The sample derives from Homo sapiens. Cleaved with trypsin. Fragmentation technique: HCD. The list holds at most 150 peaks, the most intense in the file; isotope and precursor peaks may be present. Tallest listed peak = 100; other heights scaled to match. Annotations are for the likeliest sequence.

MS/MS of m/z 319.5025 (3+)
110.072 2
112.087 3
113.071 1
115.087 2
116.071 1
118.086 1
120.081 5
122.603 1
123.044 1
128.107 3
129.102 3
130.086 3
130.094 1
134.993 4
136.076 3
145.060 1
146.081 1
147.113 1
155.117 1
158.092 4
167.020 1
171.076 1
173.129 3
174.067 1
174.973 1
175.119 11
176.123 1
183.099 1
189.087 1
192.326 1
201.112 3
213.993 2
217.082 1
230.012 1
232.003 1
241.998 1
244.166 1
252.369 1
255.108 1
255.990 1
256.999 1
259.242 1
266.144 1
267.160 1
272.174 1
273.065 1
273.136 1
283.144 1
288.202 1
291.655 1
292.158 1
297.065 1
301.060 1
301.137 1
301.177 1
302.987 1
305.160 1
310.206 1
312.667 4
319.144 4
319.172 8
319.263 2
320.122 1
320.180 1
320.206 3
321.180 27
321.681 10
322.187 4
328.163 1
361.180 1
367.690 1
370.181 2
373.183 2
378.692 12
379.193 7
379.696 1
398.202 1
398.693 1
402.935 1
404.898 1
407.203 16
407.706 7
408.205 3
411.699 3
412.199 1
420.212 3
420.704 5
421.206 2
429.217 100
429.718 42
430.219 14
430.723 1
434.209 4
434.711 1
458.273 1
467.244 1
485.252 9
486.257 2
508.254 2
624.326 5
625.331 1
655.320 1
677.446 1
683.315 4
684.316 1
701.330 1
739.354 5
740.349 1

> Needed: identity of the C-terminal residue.
Arginine, written R.

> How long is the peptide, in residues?
7 residues.

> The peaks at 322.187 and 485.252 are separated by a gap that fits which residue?
The gap amounts to 163.065; the matching residue is tyrosine (Y) at residue mass 163.063.

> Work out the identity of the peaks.
112.087 Imm-R-NH3; 120.081 Imm-F; 136.076 Imm-Y; 158.092 y1-NH3; 173.129 a2; 175.119 y1; 176.123 y1 isotope; 189.087 internal TD-CO; 217.082 internal TD; 305.160 y2-NH3; 312.667 y4-NH3^2; 321.180 y4^2; 321.681 y4^2 isotope; 322.187 y2; 370.181 y5-NH3^2; 373.183 internal TDR; 378.692 y5^2; 379.193 y5^2 isotope; 379.696 y5^2 2nd isotope; 420.212 y6-H2O^2; 420.704 y6-NH3^2; 421.206 y6-NH3^2 isotope; 429.217 y6^2; 429.718 y6^2 isotope; 430.219 y6^2 2nd isotope; 430.723 y6^2 3rd isotope; 485.252 y3; 486.257 y3 isotope; 624.326 y4-NH3; 625.331 y4-NH3 isotope; 739.354 y5-NH3

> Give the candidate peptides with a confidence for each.
VTDRYFR
Est. probability: 99%
Lower-ranked matches: none in contention

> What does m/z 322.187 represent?
At m/z 322.187 the ion is y2, which denotes the last 2 residues (FR), charge 1+.

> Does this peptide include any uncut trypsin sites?
The count is 1, after R4.

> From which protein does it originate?
Large ribosomal subunit protein bL20m (MRPL20, Q9BYC9), residues 14 to 20.